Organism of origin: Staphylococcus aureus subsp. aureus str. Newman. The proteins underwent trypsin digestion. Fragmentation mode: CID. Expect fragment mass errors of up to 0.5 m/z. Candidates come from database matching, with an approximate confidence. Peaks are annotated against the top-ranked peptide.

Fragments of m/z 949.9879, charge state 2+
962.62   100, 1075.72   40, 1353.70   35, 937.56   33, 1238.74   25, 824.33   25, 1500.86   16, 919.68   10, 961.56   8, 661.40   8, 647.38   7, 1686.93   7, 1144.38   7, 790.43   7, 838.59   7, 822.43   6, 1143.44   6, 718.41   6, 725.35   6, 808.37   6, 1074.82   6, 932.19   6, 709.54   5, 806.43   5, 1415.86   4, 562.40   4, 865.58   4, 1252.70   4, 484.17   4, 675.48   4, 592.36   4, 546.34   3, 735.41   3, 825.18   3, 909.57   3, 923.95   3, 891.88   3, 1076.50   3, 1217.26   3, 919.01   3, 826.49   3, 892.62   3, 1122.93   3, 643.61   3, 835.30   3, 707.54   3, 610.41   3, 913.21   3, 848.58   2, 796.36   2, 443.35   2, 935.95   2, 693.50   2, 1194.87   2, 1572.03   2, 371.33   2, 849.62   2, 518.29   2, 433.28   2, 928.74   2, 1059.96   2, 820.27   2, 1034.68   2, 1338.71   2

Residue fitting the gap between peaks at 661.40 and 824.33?
Here the gap is 162.93, a match for tyrosine (Y) with its residue mass of 163.06.

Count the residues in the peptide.
A total of 16 residues.

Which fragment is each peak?
y5 = 647.38, y6 = 718.41, y7 = 865.58, y8 = 962.62, y9 = 1075.72, y10 = 1238.74, y11 = 1353.70, y12 = 1500.86, y14 = 1686.93, b5 = 546.34, b6 = 661.40, b7 = 824.33, b8 = 937.56, b9 = 1034.68, b11 = 1252.70, b12 = 1415.86, y7-NH3 = 848.58, b7-H2O = 806.43, b8-H2O = 919.68, a5 = 518.29, a8 = 909.57, b7 isotope = 825.18

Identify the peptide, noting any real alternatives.
VLDAFDYIPFAYLTDK[+8.0142], probability 99%

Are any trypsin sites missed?
No, none.